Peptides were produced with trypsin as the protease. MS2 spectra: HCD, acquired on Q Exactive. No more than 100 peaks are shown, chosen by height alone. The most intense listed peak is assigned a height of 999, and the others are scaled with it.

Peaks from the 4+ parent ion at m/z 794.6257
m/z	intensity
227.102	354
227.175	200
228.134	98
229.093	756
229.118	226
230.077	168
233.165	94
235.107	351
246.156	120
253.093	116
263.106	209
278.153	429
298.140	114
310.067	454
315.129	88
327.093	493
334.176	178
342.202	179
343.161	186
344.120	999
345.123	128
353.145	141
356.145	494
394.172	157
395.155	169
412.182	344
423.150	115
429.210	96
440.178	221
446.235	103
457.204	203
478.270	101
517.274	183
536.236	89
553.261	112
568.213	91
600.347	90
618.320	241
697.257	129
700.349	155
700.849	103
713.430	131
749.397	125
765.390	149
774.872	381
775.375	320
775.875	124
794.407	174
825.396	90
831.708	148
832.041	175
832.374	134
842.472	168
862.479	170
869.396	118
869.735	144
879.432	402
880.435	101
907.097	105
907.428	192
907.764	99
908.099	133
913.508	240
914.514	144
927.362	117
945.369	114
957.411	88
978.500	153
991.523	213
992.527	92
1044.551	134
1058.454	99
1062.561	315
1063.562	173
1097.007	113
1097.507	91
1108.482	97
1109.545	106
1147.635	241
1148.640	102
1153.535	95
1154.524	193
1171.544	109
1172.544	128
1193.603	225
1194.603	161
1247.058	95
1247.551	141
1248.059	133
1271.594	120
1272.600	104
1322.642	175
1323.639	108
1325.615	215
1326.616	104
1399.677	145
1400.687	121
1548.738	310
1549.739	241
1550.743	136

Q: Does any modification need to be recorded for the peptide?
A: No, nothing to report.

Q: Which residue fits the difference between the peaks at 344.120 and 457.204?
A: Measured gap 113.084 versus residue mass 113.084: a match to leucine or isoleucine (L/I).

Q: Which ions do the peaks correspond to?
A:
278.153: y2 +KM
478.270: y4 +SL
749.397: y6 +RD
862.479: y7 +I
991.523: y8 +E
1062.561: y9 +A
1193.603: y10 +M
1322.642: y11 +E
1548.738: y13 +PE
774.872: y13(2+)
825.396: y14(2+) +T
1247.058: y20(2+)
831.708: y20(3+)
869.396: y21(3+) +I
907.097: y22(3+) +L
229.093: b2 +NN
344.120: b3 +D
457.204: b4 +I
1044.551: y9-18
327.093: b3-17
440.178: b4-17
553.261: b5-17
429.210: a4
342.202: int. DIL
343.161: int. NDI
356.145: int. PEE
568.213: int. WDHE
345.123: b3 13C
775.375: y13(2+) 13C
775.875: y13(2+) 13C2
832.041: y20(3+) 13C
832.374: y20(3+) 13C2
869.735: y21(3+) 13C
907.428: y22(3+) 13C
907.764: y22(3+) 13C2
908.099: y22(3+) 13C3
992.527: y8 13C
1063.562: y9 13C
1194.603: y10 13C
1247.551: y20(2+) 13C
1248.059: y20(2+) 13C2
1323.639: y11 13C
1549.739: y13 13C
1550.743: y13 13C2

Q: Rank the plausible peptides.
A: NNDILIWDHEEFTPEEMAEIRDSLKM [99%]

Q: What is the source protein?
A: Histidine triad domain protein (ROSINTL182_05230, C7G5S1), residues 132 to 157; the same sequence is also encoded elsewhere (other genes: 1).

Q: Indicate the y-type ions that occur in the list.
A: y2, y4, y6, y7, y8, y9, y10, y11, y13, y14, y20, y21 and y22.